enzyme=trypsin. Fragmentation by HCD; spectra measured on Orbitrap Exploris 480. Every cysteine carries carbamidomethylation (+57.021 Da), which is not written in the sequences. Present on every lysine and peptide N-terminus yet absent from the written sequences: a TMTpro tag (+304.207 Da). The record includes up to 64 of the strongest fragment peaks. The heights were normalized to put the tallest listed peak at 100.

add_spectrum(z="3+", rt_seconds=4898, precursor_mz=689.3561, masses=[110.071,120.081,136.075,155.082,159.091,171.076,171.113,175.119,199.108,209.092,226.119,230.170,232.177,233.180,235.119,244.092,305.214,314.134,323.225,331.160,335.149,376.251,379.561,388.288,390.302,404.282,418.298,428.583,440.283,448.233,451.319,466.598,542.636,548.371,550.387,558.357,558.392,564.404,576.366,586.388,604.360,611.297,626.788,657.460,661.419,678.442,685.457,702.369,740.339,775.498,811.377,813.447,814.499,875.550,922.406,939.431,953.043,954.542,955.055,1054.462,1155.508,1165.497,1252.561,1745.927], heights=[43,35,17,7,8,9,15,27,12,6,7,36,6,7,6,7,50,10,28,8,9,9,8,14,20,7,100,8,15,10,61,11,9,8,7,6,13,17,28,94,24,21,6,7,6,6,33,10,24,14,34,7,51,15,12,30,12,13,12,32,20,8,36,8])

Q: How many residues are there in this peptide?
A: Its length is 15 residues.

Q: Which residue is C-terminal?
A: R, that is, arginine.

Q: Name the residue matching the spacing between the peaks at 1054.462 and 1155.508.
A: The gap amounts to 101.046; the matching residue is threonine (T) at residue mass 101.048.

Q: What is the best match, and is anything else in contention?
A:
1) LPAVEPTDQAQ[Deamidated]YLCR (confidence 0.99)

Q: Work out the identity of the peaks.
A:
mz,ion
136.075,imm Y
171.113,int. AV
175.119,y1
199.108,int. PT
244.092,int. DQ
305.214,whole tag
314.134,int. PTD
335.149,y2
390.302,a1
418.298,b1
448.233,y3
558.392,a3
586.388,b3
611.297,y4
626.788,y10^2
657.460,a4
685.457,b4
740.339,y5
811.377,y6
814.499,b5
922.406,y7-NH3
939.431,y7
1054.462,y8
1155.508,y9
1252.561,y10

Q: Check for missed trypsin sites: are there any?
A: Zero missed sites.

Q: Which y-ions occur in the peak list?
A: y1, y2, y3, y4, y5, y6, y7, y8, y9 and y10.

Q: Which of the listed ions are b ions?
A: b1, b3, b4 and b5.

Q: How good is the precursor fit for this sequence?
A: Computed m/z 689.3564, giving -0.5 ppm error.